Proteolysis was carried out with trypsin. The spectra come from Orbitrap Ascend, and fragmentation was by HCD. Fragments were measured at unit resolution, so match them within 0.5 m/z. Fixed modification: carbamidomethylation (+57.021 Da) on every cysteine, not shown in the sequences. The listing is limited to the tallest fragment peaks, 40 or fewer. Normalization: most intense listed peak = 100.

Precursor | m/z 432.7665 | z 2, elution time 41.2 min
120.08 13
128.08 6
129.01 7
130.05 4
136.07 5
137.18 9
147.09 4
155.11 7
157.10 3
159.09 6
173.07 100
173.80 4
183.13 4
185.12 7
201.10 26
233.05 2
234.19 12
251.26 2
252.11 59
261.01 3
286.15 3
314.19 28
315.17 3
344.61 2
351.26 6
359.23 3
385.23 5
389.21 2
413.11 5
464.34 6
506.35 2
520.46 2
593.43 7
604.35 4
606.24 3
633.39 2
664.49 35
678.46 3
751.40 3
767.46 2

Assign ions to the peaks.
137.18 y1-H2O; 155.11 y1; 173.07 a2; 183.13 b2-H2O; 201.10 b2; 234.19 y2-H2O; 252.11 y2; 351.26 y3; 389.21 y7^2; 464.34 y4; 593.43 y5; 664.49 y6

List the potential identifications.
SIAELVPK[Label:13C(6)15N(2)], 0.99